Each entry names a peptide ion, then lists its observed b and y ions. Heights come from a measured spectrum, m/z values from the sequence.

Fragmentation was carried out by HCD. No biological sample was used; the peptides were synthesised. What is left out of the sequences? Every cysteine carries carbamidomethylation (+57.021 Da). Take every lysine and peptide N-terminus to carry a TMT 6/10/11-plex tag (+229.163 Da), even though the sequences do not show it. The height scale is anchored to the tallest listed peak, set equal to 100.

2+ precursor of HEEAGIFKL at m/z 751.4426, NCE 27
367.229 77 b1
489.360 27 y2
496.272 73 b2
625.314 68 b3
636.428 40 y3
685.895 100 b8²⁺
696.351 41 b4
749.512 8 y4
753.373 20 b5
806.534 47 y5
866.457 36 b6
877.571 49 y6
1006.613 48 y7
1013.525 17 b7
1135.656 52 y8

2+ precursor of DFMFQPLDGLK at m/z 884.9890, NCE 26
345.197 21 b1
376.276 23 y1
489.360 3 y2
492.266 13 b2
546.381 100 y3
623.306 22 b3
661.408 9 y4
770.374 22 b4
774.492 2 y5
871.545 61 y6
898.433 53 b5
995.486 1 b6
999.604 10 y7
1108.570 4 b7
1146.672 10 y8
1223.597 39 b8
1277.713 5 y9
1393.702 5 b10
1424.781 5 y10

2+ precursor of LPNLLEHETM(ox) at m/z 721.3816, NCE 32
166.053 9 y1
343.254 33 b1
396.144 7 y3
523.813 52 b7²⁺
533.202 19 y4
554.350 9 b3
588.335 81 b8²⁺
638.859 38 b9²⁺
662.245 5 y5
667.434 27 b4
775.329 2 y6
780.518 35 b5
888.413 2 y7
909.561 100 b6
1046.620 13 b7
1099.509 14 y9
1175.662 8 b8

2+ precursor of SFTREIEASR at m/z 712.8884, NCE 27
175.119 97 y1
262.151 8 y2
317.202 16 b1
333.188 100 y3
425.735 7 b5²⁺
462.231 7 y4
464.271 14 b2
481.257 3 y8²⁺
482.277 8 b6²⁺
546.798 21 b7²⁺
554.791 9 y9²⁺
565.318 11 b3
575.315 35 y5
582.317 10 b8²⁺
625.833 36 b9²⁺
721.419 8 b4
850.462 14 b5
860.458 4 y7
961.506 4 y8
963.546 5 b6
1092.589 66 b7
1163.626 8 b8
1250.658 59 b9

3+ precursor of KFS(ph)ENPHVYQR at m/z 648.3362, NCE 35
175.119 100 y1
294.218 34 b1²⁺
303.178 6 y2
351.688 16 y5²⁺
367.752 24 b2²⁺
400.214 33 y6²⁺
451.251 11 b3²⁺
466.241 32 y3
565.309 45 y4
572.794 25 b5²⁺
587.428 11 b1
621.320 9 b6²⁺
689.850 8 b7²⁺
702.368 16 y5
799.421 73 y6
913.464 24 y7
1042.506 18 y8

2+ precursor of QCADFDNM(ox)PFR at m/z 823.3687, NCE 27
358.229 50 b1
680.318 75 y5
704.323 100 b4
942.414 25 y7
966.419 100 b6

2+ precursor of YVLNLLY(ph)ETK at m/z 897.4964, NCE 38
376.276 75 y1
393.234 100 b1
477.323 41 y2
492.302 85 b2
605.386 46 b3
606.366 27 y3
719.429 67 b4
832.513 38 b5
849.396 26 y4
945.597 33 b6
962.480 25 y5
1075.564 17 y6
1188.627 8 b7
1189.607 23 y7
1302.691 16 y8
1317.669 9 b8
1401.759 7 y9

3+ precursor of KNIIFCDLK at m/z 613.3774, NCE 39
294.218 7 b1²⁺
351.239 59 b2²⁺
376.276 40 y1
382.712 1 y4²⁺
407.781 100 b3²⁺
456.247 1 y5²⁺
464.323 65 b4²⁺
489.360 57 y2
537.857 21 b5²⁺
587.428 5 b1
604.387 27 y3
617.873 5 b6²⁺
675.386 38 b7²⁺
701.471 11 b2
731.928 4 b8²⁺
764.417 26 y4
814.555 10 b3
911.486 30 y5
927.639 5 b4
1024.570 9 y6
1074.708 2 b5
1251.697 1 y8
1349.765 2 b7

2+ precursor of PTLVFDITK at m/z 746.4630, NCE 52
327.223 6 b1
376.276 32 y1
428.271 100 b2
477.323 21 y2
541.355 43 b3
590.407 11 y3
640.423 14 b4
705.434 3 y4
787.492 3 b5
852.503 2 y5
902.518 9 b6

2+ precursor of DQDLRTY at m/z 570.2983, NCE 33
182.081 3 y1
283.129 6 y2
345.197 10 b1
429.238 12 b5²⁺
439.230 1 y3
473.256 3 b2
479.761 3 b6²⁺
552.314 80 y4
588.283 100 b3
701.367 4 b4
795.400 6 y6

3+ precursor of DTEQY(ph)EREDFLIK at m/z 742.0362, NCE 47
345.197 68 b1
376.276 100 y1
446.245 26 b2
489.360 47 y2
575.287 42 b3
602.444 17 y3
680.785 3 b8²⁺
703.346 43 b4
738.298 12 b9²⁺
749.512 13 y4
864.539 6 y5
946.376 10 b5
1075.418 5 b6

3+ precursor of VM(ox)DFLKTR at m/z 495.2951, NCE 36
175.119 15 y1
329.239 9 b1
447.292 100 y5²⁺
504.806 4 y6²⁺
591.301 13 b3
604.859 4 b6²⁺
655.383 2 b7²⁺

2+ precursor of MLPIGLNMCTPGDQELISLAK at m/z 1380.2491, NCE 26
376.276 25 y1
447.313 25 y2
474.295 100 b2
647.429 50 y4
684.432 25 b4
1130.698 25 y8
1143.605 50 y19²⁺
1360.699 25 b10
1399.799 25 y11

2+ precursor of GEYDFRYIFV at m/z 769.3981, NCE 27
265.155 8 y2
287.192 1 b1
416.234 6 b2
499.251 11 b6²⁺
580.782 3 b7²⁺
637.324 12 b8²⁺
694.325 100 b4
697.403 2 y5
710.859 19 b9²⁺
844.472 82 y6
1122.562 3 y8